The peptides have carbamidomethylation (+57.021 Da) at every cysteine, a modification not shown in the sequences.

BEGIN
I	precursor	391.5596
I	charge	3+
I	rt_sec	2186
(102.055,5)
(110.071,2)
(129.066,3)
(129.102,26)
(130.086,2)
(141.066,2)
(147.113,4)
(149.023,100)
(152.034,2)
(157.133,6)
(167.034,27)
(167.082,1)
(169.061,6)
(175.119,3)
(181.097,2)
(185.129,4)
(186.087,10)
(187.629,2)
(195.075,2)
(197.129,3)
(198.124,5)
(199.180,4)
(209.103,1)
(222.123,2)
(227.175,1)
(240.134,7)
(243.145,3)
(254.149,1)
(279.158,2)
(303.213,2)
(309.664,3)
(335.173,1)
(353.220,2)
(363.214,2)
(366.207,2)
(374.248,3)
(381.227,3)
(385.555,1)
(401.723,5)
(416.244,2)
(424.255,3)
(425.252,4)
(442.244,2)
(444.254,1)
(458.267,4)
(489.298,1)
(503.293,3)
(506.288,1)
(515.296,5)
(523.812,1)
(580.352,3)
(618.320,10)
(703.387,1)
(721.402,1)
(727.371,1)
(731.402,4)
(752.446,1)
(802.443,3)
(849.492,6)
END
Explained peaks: 175.119 -> y1 +R; 303.213 -> y2 +K; 374.248 -> y3 +A; 187.629 -> y3 2+; 503.293 -> y4 +E; 618.320 -> y5 +D; 309.664 -> y5 2+; 731.402 -> y6 +I; 366.207 -> y6 2+; 802.443 -> y7 +A; 401.723 -> y7 2+; 458.267 -> y8 2+ +I; 243.145 -> y4-H2O 2+; 240.134 -> b2-H2O; 353.220 -> b3-H2O; 424.255 -> b4-H2O; 102.055 -> a1; 385.555 -> precursor-H2O 3+
Interpretation: EKIAIDEAKR
Confidence in the match: 99%
Also possible: -
Mods: none
Theoretical neutral mass: 1171.6561 Da
Explained intensity: 21%
Backbone bonds with an ion: 8 of 9
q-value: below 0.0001
Stretches of unproven order: E1-K2

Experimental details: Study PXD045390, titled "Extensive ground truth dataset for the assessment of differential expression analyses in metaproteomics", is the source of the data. The enzyme used for digestion was trypsin. Acquisition: HCD on Orbitrap Exploris 480.